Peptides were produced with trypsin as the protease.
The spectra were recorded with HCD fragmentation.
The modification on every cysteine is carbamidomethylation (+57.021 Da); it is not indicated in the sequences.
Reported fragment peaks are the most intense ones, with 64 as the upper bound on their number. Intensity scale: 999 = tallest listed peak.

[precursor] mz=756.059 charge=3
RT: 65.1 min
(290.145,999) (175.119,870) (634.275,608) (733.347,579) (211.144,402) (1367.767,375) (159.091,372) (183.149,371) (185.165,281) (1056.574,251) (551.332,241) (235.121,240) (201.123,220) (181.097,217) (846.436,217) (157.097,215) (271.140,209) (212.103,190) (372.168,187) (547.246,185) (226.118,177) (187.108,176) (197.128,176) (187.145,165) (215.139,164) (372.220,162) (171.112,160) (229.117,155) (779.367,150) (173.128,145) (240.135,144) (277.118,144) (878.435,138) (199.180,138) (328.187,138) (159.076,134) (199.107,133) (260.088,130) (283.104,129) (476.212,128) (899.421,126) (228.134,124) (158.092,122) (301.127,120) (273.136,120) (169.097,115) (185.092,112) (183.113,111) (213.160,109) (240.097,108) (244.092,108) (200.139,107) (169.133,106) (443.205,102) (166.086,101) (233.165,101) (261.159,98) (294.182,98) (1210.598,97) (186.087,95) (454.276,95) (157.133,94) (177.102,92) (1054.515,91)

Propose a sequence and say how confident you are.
{"GVNWASFHPTLPLIVSAADDR": "99%"}

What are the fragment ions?
  290.145 y2
  175.119 y1
  634.275 y6
  733.347 y7
  211.144 LP internal
  1367.767 y13
  159.091 immonium W
  183.149 LP-CO internal
  185.165 IV-CO internal
  1056.574 y10
  235.121 HP internal
  181.097 PT-H2O internal
  846.436 y8
  157.097 b2
  271.140 b3
  372.168 NWA internal
  547.246 y5
  187.108 VS internal
  197.128 TL-H2O internal
  187.145 TL-CO internal
  215.139 TL internal
  171.112 PT-CO internal
  159.076 AS internal
  199.107 PT internal
  476.212 y4
  899.421 b8
  158.092 y1-NH3
  301.127 NW internal
  273.136 NW-CO internal
  169.097 VS-H2O internal
  213.160 IV internal
  443.205 ASFH internal
  1210.598 b11

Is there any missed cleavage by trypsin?
No missed cleavages.

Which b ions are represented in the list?
b2, b3, b8 and b11.